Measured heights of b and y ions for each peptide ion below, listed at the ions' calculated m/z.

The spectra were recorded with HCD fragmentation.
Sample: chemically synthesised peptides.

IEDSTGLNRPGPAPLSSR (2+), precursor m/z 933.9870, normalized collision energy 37
175.119 22 y1
243.134 10 b2
262.151 7 y2
349.183 7 y3
358.161 9 b3
441.246 2 y9++
445.193 2 b4
462.267 2 y4
519.296 5 y10++
559.320 18 y5
576.318 4 y11++
603.262 4 b6
630.357 3 y6
661.370 5 y13++
711.894 4 y14++
716.346 2 b7
727.410 8 y7
755.410 100 y15++
784.431 7 y8
812.924 26 y16++
877.445 3 y17++
881.484 73 y9
986.490 12 b9
1140.564 3 b11
1308.654 8 b13
1518.791 1 b15
1605.823 1 b16
1692.855 2 b17

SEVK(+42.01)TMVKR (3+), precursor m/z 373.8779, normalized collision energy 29
175.119 24 y1
217.082 27 b2
303.214 17 y2
317.689 8 y5++
402.282 15 y3
402.742 58 y6++
452.276 29 y7++
516.797 2 y8++
533.323 41 y4
634.370 100 y5
804.476 20 y6

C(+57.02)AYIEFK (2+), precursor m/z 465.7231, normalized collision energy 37
147.113 52 y1
232.075 43 b2
294.181 100 y2
395.138 39 b3
423.224 27 y3
508.222 1 b4
536.308 25 y4
699.371 19 y5
770.408 9 y6

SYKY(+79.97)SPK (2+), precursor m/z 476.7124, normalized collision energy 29
147.113 11 y1
244.166 14 y2
251.103 13 b2
331.198 10 y3
351.665 44 y5++
355.133 2 b5++
433.196 45 y6++
574.227 56 y4
622.227 8 b4
702.322 100 y5
709.259 18 b5
806.312 5 b6
865.386 5 y6

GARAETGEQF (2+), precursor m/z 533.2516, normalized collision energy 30
129.066 13 b2
166.086 41 y1
285.167 6 b3
294.145 14 y2
322.162 5 b7++
386.683 23 b8++
450.712 5 b9++
485.247 23 b5
586.294 31 b6
643.316 38 b7
772.358 100 b8
900.417 43 b9

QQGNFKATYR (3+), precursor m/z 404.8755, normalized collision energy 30
175.119 14 y1
319.685 6 y5++
338.182 12 y2
393.219 8 y6++
439.230 34 y3
450.240 4 y7++
478.751 23 y8++
510.267 100 y4
638.362 19 y5
785.430 5 y6

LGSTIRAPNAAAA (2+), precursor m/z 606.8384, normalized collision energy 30
161.092 57 y2
171.113 15 b2
232.129 9 y3
258.145 6 b3
303.166 3 y4
359.193 3 b4
371.204 3 y8++
455.759 24 b9++
491.277 100 b10++
514.262 7 y6
526.796 69 b11++
562.315 20 b12++
585.299 5 y7
628.378 15 b6
699.415 19 b7
741.400 14 y8
854.484 8 y9
910.510 12 b9
955.532 5 y10
981.548 33 b10
1042.564 6 y11
1052.585 52 b11
1099.585 8 y12

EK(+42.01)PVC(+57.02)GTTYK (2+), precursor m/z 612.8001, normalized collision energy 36
147.113 32 y1
300.155 19 b2
310.176 14 y2
411.224 13 y3
463.226 15 y8++
512.271 4 y4
548.279 4 y9++
569.293 21 y5
729.324 55 y6
828.392 20 y7
925.445 100 y8

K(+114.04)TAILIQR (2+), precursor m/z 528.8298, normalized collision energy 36
175.119 18 y1
303.178 12 y2
344.193 5 b2
415.230 8 b3
416.262 16 y3
528.314 4 b4
529.346 45 y4
641.398 2 b5
642.430 31 y5
713.467 100 y6
814.515 69 y7

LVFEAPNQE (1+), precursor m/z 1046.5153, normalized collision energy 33
213.160 13 b2
276.119 23 y2
360.228 8 b3
390.162 15 y3
487.215 100 y4
489.271 9 b4
558.252 20 y5
560.308 4 b5
687.294 2 y6